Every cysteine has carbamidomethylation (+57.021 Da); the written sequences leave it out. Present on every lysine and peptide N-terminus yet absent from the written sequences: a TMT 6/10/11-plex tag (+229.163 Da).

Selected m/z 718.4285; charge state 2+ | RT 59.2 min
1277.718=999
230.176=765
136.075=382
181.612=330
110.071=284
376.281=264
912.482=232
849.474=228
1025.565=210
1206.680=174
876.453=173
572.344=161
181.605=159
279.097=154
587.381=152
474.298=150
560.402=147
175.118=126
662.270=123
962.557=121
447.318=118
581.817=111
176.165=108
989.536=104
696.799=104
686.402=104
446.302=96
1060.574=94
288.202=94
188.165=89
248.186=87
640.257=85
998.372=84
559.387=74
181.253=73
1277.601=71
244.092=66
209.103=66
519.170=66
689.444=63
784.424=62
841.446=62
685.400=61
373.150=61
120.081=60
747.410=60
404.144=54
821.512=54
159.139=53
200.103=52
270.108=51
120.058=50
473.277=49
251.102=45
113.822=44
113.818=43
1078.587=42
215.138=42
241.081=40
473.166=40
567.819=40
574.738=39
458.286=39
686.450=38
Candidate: PFICELAK
Estimated confidence: very strong, 99%
Modified residues: only the fixed ones
Error: +7.9 ppm
Intensity explained: 24%
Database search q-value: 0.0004
Species: Escherichia coli
Neutral mass: 1434.842 Da
Marked peaks: 120.081 = immonium F | 376.281 = y1 | 446.302 = a2 | 447.318 = y2 | 473.277 = y6-NH3(2+) | 474.298 = b2 | 559.387 = a3 | 560.402 = y3 | 587.381 = b3 | 689.444 = y4 | 747.410 = b4 | 849.474 = y5 | 876.453 = b5 | 962.557 = y6 | 989.536 = b6 | 1060.574 = b7

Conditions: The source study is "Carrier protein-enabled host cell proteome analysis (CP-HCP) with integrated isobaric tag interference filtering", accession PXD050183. Taxonomy: Escherichia coli. The study tests how a high-abundance recombinant protein (BSA) interferes with quantification of E. coli host cell proteins in TMT-multiplexed carrier-proteome experiments. It compares MS2 and MS3 (SPS with real-time search) acquisition methods and introduces an interference detection channel to flag co-isolation and co-fragmentation. Conditions of this sample: strain: DH5-alpha; material: cell lysate digest; medium: LB broth. The digesting enzyme was trypsin. Note that the data were acquired on Orbitrap Fusion with HCD fragmentation.